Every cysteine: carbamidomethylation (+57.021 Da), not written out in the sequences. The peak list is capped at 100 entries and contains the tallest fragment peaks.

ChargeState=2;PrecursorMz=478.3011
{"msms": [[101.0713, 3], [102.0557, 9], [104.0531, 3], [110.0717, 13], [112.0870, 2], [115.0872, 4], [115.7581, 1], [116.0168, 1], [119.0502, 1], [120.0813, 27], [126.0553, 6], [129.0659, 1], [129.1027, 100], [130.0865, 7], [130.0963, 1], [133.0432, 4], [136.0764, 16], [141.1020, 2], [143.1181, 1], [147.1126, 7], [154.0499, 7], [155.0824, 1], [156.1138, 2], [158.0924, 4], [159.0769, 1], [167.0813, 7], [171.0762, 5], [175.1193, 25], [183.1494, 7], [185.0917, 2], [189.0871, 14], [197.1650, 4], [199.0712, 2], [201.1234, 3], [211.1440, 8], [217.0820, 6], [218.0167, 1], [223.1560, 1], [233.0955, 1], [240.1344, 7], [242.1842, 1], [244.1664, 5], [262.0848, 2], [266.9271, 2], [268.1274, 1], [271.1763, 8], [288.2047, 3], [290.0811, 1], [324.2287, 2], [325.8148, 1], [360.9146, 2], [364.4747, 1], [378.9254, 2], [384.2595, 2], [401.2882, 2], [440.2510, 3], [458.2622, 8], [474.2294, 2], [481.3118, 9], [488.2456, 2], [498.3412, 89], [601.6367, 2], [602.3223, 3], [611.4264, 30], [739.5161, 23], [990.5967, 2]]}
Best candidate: SEKLPLLR
P(correct): 99%
Modifications: none
Chemical formula: C43H78N12O12
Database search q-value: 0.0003
Measured neutral mass: 954.588 Da
Residues the ladder does not order: S1-E2
Interpreted peaks:
  102.0557 Imm-E
  112.0870 Imm-R-NH3
  158.0924 y1-NH3
  175.1193 y1
  183.1494 int(LP-CO)
  189.0871 a2
  199.0712 b2-H2O
  211.1440 int(LP)
  217.0820 b2
  271.1763 y2-NH3
  288.2047 y2
  324.2287 int(LPL)
  384.2595 y3-NH3
  401.2882 y3
  440.2510 b4-H2O
  458.2622 b4
  481.3118 y4-NH3
  498.3412 y4
  611.4264 y5
  739.5161 y6

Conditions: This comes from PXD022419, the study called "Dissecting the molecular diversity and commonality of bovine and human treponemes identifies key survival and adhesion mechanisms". Sample conditions: material: cell pellet. Digested with trypsin. Measured on Q Exactive.